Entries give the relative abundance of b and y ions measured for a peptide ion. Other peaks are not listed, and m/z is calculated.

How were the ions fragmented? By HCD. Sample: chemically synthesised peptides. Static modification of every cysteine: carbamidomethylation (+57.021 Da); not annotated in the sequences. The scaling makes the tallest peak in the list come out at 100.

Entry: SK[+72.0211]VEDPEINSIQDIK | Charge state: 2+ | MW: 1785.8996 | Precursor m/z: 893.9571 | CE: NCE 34
Peak, Peak m/z, abundance, label
1, 147.113, 11, y1+
2, 260.197, 7, y2+
3, 288.155, 100, b2+
4, 375.224, 4, y3+
5, 387.224, 35, b3+
6, 503.282, 14, y4+
7, 516.266, 4, b4+
8, 616.366, 4, y5+
9, 631.293, 6, b5+
10, 636.328, 3, y11++
11, 703.398, 10, y6+
12, 817.441, 15, y7+
13, 930.525, 9, y8+
14, 1156.621, 53, y10+
15, 1271.648, 11, y11+
16, 1400.690, 14, y12+
17, 1499.759, 10, y13+
//

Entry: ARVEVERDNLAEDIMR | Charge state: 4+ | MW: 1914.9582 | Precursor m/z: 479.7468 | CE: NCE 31
Peak, Peak m/z, abundance, label
1, 175.119, 34, y1+
2, 210.125, 2, y3++
3, 228.146, 2, b2+
4, 228.632, 3, b4++
5, 267.639, 1, y4++
6, 306.159, 24, y2+
7, 332.160, 2, y5++
8, 342.687, 2, b6++
9, 357.184, 2, b9+++
10, 419.243, 24, y3+
11, 420.738, 1, b7++
12, 424.221, 6, y7++
13, 456.257, 4, b4+
14, 478.251, 8, b8++
15, 481.242, 1, y8++
16, 530.591, 1, y13+++
17, 534.270, 35, y4+
18, 535.273, 100, b9++
19, 538.756, 58, y9++
20, 581.289, 3, b15+++
21, 591.815, 58, b10++
22, 627.333, 40, b11++
23, 663.313, 50, y5+
24, 684.367, 2, b6+
25, 691.855, 8, b12++
26, 734.350, 7, y6+
27, 749.368, 16, b13++
28, 795.383, 1, y13++
29, 805.910, 1, b14++
30, 871.431, 1, b15++
31, 1076.504, 2, y9+
//

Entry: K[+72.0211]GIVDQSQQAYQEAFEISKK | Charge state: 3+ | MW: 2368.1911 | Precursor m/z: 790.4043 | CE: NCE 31
Peak, Peak m/z, abundance, label
1, 147.113, 49, y1+
2, 258.145, 54, b2+
3, 275.208, 10, y2+
4, 357.195, 10, b6++
5, 362.240, 24, y3+
6, 371.229, 100, b3+
7, 400.711, 9, b7++
8, 464.740, 5, b8++
9, 470.297, 22, b4+
10, 475.324, 12, y4+
11, 476.261, 59, y8++
12, 528.770, 16, b9++
13, 540.290, 5, y9++
14, 564.288, 17, b10++
15, 585.324, 18, b5+
16, 604.366, 16, y5+
17, 621.822, 3, y10++
18, 657.340, 4, y11++
19, 709.849, 2, b12++
20, 713.383, 27, b6+
21, 721.370, 3, y12++
22, 751.435, 13, y6+
23, 774.370, 6, b13++
24, 785.399, 4, y13++
25, 800.415, 10, b7+
26, 822.472, 29, y7+
27, 828.915, 2, y14++
28, 883.423, 1, b15++
29, 892.944, 7, y15++
30, 928.473, 6, b8+
31, 947.945, 1, b16++
32, 950.458, 14, y16++
33, 951.515, 24, y8+
34, 999.992, 8, y17++
35, 1048.003, 1, b18++
36, 1056.532, 6, b9+
37, 1056.534, 6, y18++
38, 1079.573, 23, y9+
39, 1085.045, 10, y19++
40, 1127.569, 9, b10+
41, 1242.636, 23, y10+
42, 1290.632, 1, b11+
43, 1313.674, 21, y11+
44, 1441.732, 3, y12+
45, 1656.823, 1, y14+
46, 1899.908, 1, y16+
//

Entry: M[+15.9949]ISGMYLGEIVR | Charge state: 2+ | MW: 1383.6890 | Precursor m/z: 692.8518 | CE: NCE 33
Peak, Peak m/z, abundance, label
1, 175.119, 11, y1+
2, 261.127, 17, b2+
3, 274.187, 3, y2+
4, 348.159, 8, b3+
5, 387.271, 6, y3+
6, 405.180, 2, b4+
7, 516.314, 3, y4+
8, 573.336, 19, y5+
9, 686.420, 20, y6+
10, 849.483, 27, y7+
11, 980.523, 10, y8+
12, 1037.545, 33, y9+
13, 1124.577, 100, y10+
14, 1237.661, 7, y11+
//